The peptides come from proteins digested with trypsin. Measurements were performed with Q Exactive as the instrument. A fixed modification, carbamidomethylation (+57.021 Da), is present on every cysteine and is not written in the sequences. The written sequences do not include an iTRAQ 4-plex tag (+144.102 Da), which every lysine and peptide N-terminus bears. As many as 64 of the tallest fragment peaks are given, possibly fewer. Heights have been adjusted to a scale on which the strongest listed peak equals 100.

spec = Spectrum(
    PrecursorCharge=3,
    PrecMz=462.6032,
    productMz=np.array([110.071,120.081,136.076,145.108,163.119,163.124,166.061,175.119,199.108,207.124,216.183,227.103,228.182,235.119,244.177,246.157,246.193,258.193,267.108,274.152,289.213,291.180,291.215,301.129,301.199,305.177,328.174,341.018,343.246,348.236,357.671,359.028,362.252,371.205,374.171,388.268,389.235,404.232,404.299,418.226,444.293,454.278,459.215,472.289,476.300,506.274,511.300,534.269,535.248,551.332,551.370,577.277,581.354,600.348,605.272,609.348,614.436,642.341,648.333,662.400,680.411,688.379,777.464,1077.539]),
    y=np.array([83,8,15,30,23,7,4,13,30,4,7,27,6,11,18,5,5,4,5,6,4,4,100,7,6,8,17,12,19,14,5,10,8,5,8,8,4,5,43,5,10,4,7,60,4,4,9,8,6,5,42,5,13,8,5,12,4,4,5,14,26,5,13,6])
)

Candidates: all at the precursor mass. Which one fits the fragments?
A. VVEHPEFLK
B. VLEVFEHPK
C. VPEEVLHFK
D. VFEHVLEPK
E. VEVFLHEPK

Which one? A, VVEHPEFLK.

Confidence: very strong
Annotation: 291.215: y1; 404.299: y2; 551.370: y3; 680.411: y4; 777.464: y5; 389.235: y5++; 244.177: b1; 343.246: b2; 472.289: b3; 609.348: b4; 305.177: b4++; 418.226: b6++; 662.400: y4-H2O; 454.278: b3-H2O; 216.183: a1; 444.293: a3; 581.354: a4; 199.108: internal-PE-CO; 207.124: internal-HP-CO; 227.103: internal-PE; 235.119: internal-HP; 267.108: internal-EH; 374.171: internal-PEF; 110.071: imm H; 120.081: imm F; 145.108: cleaved tag